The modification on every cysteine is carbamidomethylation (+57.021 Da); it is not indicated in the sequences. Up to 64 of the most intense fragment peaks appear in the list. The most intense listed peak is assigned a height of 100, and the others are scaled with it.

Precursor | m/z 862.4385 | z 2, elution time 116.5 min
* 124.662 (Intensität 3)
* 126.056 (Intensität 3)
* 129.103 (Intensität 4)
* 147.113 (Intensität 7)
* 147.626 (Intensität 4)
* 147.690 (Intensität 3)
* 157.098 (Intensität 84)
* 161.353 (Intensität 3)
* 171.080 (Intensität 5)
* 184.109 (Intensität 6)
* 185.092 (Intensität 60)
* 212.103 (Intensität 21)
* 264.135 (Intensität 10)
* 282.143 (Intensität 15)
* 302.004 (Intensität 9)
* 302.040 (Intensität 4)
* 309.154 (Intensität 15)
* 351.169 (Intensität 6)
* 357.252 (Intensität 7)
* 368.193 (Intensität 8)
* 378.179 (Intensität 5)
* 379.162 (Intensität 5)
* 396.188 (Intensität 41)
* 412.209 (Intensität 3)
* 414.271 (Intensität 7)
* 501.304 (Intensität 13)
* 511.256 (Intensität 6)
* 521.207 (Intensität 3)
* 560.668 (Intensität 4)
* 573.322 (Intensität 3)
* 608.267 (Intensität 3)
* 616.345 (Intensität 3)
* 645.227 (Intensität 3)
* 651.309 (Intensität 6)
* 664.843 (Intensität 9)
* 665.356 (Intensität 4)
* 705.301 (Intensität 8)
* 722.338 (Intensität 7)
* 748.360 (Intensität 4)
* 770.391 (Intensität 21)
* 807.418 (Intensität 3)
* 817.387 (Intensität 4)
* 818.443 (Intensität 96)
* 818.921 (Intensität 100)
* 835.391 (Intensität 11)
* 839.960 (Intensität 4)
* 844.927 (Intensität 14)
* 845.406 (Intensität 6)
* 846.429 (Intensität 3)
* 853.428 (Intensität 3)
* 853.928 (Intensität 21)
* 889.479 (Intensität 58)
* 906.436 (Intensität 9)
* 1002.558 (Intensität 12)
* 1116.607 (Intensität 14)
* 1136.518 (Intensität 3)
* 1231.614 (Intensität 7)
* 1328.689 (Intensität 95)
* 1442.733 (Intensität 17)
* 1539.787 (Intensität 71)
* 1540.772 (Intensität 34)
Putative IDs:
- SPPNPDNIAPGYSGPLK (99%)
PTMs: none; Calculated mass: 1722.8577 Da; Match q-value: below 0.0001; Source protein: Myozenin-2 (MYOZ2, Q9NPC6); Taxon: Homo sapiens; Neutral mass: 1722.862 Da; Residues the ladder does not order: P10-Y12, P15-L16
Assigned peaks: y16²⁺ (818.921) | y8 (818.443) | y13 (1328.689) | a2 (157.098) | y15 (1539.787) | b2 (185.092) | y9 (889.479) | b4 (396.188) | y15²⁺ (770.391) | int. PN (212.103) | p-NH3²⁺ (853.928) | y14 (1442.733) | b3 (282.143) | int. PPN (309.154) | y11 (1116.607) | y5 (501.304) | y10 (1002.558) | b8 (835.391) | b3-H2O (264.135) | b9 (906.436) | y13²⁺ (664.843) | a4 (368.193) | y4 (414.271) | y12 (1231.614) | y3 (357.252) | y1 (147.113) | int. PNPDNI (651.309) | int. PN-CO (184.109) | b4-H2O (378.179) | b4-NH3 (379.162) | b8-H2O (817.387) | y1-H2O (129.103) | p-H2O²⁺ (853.428) | b6 (608.267)

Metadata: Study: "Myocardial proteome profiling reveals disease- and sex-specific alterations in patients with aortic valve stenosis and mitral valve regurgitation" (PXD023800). The sample originates from Homo sapiens. Recorded for this sample: run type: pooled QC; method: Q Exactive HF-X, label-free data-dependent acquisition, unfractionated. enzyme=trypsin. The spectra were recorded with HCD fragmentation.